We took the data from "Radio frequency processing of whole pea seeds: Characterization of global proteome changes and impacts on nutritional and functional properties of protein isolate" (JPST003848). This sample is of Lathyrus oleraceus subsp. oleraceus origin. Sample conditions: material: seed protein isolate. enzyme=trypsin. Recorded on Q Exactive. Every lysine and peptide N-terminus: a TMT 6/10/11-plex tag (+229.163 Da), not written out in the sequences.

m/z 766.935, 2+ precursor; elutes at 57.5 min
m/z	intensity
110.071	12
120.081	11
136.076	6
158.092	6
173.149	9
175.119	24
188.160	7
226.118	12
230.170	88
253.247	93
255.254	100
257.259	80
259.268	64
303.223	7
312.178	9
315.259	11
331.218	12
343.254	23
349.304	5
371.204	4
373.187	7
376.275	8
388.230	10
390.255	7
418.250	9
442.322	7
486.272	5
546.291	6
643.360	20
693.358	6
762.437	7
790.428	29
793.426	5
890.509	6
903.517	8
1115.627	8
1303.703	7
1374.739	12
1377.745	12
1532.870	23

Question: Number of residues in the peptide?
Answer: Length: 11 residues.

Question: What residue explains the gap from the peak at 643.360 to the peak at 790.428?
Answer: The peaks are 147.068 apart, matching phenylalanine (F) with residue mass 147.068.

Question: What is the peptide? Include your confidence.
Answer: TSPQFLLENVR
Estimated confidence: 99%

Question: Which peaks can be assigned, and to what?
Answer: 230.17 -> whole tag, 790.43 -> b5, 175.12 -> y1, 1532.87 -> prec, 643.36 -> b4, 331.22 -> b1, 120.08 -> immonium F, 388.23 -> y3, 418.25 -> b2, 903.52 -> b6, 1115.63 -> y9, 373.19 -> int(PQF), 390.26 -> a2, 303.22 -> a1, 762.44 -> a5, 158.09 -> y1-NH3, 890.51 -> y7, 486.27 -> int(PQFL), 371.20 -> y3-NH3

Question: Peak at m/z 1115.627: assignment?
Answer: The peak at m/z 1115.627 comes from y9, that is, the last 9 residues (PQFLLENVR), charge 1+.

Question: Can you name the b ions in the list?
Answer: b1, b2, b4, b5 and b6.

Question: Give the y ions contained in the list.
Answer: y1, y3, y7 and y9.